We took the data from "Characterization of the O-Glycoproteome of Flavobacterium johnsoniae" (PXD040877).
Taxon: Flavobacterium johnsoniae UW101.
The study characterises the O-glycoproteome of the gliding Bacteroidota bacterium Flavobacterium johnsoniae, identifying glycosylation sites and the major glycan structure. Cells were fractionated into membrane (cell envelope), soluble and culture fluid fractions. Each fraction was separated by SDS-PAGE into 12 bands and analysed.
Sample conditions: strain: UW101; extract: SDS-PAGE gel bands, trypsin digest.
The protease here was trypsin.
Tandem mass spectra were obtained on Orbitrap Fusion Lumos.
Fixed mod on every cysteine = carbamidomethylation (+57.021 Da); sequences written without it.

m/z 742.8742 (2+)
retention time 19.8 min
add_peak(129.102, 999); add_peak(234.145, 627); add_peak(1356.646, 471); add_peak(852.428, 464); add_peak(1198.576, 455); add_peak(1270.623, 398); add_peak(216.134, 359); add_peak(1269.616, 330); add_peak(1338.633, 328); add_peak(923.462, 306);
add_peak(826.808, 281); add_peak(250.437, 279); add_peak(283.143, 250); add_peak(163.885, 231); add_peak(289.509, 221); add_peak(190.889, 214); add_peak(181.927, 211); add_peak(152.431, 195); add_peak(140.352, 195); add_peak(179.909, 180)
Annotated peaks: 234.145 y2, 852.428 y8, 923.462 y9, 1198.576 y12, 1269.616 y13, 1356.646 y14, 216.134 b2, 1338.633 b14, 129.102 y1-H2O, 1270.623 y13 iso1
Call: KSASSTASTDTTLSK
ID confidence: 99%
Cleavages seen: 7 of 14 | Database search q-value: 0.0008 | Protein match: Hypothetical lipoprotein (Fjoh_0259, A5FNC9) | Location: 18-32 | Taxon: Flavobacterium johnsoniae | Measured neutral mass: 1483.734 Da | Peptide ends: one end was not made by the enzyme